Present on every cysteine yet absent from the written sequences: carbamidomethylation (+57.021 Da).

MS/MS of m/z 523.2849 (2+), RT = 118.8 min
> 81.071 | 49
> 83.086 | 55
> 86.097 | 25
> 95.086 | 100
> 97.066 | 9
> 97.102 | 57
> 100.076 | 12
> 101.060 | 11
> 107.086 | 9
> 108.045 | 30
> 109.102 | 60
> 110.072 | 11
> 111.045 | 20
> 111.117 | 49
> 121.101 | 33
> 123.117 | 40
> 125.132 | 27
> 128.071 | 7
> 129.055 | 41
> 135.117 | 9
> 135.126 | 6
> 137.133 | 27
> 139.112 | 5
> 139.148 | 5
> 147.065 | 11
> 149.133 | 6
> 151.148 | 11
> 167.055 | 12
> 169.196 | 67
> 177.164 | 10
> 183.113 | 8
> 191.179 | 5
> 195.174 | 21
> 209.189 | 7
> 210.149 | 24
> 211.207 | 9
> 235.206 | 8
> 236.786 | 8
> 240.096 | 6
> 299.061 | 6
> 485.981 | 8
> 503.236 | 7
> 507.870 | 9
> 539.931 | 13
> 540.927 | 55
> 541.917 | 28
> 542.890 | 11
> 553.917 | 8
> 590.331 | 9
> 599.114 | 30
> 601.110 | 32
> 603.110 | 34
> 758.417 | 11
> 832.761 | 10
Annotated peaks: y(5) 590.331 | y(7) 758.417 | imm(L/I) 86.097
Possible peptides:
- VSTAPQLSSR	0.60
- other	0.40
Measured neutral mass: 1044.555 Da

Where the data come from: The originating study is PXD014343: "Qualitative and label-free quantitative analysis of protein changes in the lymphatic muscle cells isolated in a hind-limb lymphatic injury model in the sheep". Sample organism: Ovis aries. Experimental condition: material: primary lymphatic muscle cells (cultured); medium: DMEM high glucose with 10% fetal bovine serum; pooling: cells pooled from three sheep by leg of origin. Proteolysis: trypsin. MS instrument: Q Exactive.